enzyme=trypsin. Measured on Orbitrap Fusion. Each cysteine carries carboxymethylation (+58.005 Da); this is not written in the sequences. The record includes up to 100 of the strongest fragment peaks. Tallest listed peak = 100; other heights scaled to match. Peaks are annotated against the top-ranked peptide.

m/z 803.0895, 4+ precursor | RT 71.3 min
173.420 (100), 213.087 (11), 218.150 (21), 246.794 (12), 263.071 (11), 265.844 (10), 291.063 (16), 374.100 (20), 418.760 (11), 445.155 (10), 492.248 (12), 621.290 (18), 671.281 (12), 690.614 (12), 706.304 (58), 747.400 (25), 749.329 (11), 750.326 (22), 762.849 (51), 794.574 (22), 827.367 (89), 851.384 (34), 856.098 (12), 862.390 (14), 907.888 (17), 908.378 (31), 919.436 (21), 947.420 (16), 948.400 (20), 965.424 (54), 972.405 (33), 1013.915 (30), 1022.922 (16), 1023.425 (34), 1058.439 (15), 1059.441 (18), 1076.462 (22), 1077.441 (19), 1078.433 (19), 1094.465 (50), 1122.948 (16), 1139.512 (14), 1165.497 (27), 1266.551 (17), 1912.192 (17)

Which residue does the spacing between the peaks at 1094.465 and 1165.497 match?
The gap equals 71.032 and corresponds to alanine (A), which has a residue mass of 71.037.

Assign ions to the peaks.
218.150 y2, 263.071 EC-CO internal, 291.063 EC internal, 492.248 y4, 621.290 y5, 706.304 b13++, 750.326 y6, 762.849 b14++, 827.367 b15++, 851.384 y7, 947.420 y8-H2O, 948.400 y8-NH3, 965.424 y8, 972.405 b17++, 1013.915 b18-H2O++, 1022.922 b18++, 1023.425 b18++ isotope, 1058.439 b19++, 1076.462 y9-H2O, 1077.441 y9-NH3, 1094.465 y9, 1122.948 b20++, 1165.497 y10, 1266.551 y11

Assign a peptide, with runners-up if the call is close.
TKCDRWSGFSGGAIECETAENTEECIAK, confident, 98%

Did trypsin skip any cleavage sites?
Yes, 2: after K2 and R5.

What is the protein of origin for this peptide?
Serotransferrin (TF, Q29443, Bos taurus), residues 375 to 402.

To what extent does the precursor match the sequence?
The theoretical m/z is 803.0891, which gives an error of +0.6 ppm.